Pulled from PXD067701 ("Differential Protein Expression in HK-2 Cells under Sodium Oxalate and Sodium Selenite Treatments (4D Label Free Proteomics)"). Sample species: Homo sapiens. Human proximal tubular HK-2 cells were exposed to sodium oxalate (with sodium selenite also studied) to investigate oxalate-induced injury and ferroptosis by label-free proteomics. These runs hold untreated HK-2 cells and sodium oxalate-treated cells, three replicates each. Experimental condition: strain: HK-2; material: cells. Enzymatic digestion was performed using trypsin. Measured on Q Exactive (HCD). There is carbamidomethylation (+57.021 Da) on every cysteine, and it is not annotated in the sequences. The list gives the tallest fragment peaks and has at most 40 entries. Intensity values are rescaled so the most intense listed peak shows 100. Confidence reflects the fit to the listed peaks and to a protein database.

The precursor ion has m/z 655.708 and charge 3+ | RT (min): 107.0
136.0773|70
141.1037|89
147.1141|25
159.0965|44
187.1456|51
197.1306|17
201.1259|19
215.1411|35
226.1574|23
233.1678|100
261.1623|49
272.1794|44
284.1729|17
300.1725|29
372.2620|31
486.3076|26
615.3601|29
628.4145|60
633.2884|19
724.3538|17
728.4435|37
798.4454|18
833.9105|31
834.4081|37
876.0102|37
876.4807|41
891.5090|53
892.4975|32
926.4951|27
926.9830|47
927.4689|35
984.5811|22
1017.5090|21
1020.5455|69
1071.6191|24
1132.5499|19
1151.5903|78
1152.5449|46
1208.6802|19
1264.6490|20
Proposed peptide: ITSQDVLHSWAVPTLGLK
Posterior probability: 0.90
Molecular formula: C90H145N23O26
Protein: Cytochrome c oxidase subunit 2 (MT-CO2, P00403)
Protein positions: 154-171
Organism: Homo sapiens
Ion assignments:
147.11,y1
628.41,y6
984.58,y9
1071.62,y10
1208.68,y11
926.50,y17++
215.14,b2
197.13,b2-H2O
187.15,a2